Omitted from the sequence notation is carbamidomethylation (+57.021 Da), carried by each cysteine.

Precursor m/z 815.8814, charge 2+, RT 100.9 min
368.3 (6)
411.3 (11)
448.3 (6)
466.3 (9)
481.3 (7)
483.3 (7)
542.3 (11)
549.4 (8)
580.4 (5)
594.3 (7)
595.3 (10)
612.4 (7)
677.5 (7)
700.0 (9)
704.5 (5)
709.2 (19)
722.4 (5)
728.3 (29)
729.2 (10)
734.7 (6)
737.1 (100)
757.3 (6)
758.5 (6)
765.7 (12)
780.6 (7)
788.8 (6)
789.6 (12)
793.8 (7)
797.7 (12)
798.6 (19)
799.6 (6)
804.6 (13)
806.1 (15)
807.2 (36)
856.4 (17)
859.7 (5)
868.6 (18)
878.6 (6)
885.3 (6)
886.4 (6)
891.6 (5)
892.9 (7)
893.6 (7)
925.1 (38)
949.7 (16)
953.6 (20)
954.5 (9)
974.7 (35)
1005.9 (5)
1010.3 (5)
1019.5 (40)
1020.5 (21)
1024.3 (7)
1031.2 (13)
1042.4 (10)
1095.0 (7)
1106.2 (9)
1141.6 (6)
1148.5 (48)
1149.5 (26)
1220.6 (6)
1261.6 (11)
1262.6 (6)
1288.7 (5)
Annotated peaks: 411.3 y3; 542.3 y4; 728.3 y5; 856.4 y6; 1019.5 y7; 1148.5 y8; 1261.6 y9; 737.1 y11(2+); 765.7 y12(2+); 483.3 b5; 612.4 b6; 1220.6 b10; 466.3 b5-17; 594.3 b6-18; 595.3 b6-17; 757.3 b7-18; 807.2 p-18(2+); 729.2 y5+i; 1020.5 y7+i; 1149.5 y8+i; 1262.6 y9+i
Suggested sequence: TGPNLEYQWMTYK - near certain
Modified residues: none
Molecular formula: C75H107N17O22S
Calculated monoisotopic mass: 1629.7497 Da
Error: -0.9 ppm
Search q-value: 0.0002
From protein: Long-chain-fatty-acid--CoA ligase (A0A8W8LNN9)
Observed mass: 1629.748 Da
Stretches of unproven order: P3-N4, T11-K13

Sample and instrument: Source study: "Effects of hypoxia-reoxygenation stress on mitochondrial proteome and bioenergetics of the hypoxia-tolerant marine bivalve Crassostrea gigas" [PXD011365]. Organism of origin: Magallana gigas. Conditions of this sample: material: gill mitochondria; extract: phosphoprotein-enriched mitochondrial proteins. Proteolysis was carried out with trypsin. Peptides were fragmented with CID. Expect fragment mass errors of up to 0.5 m/z.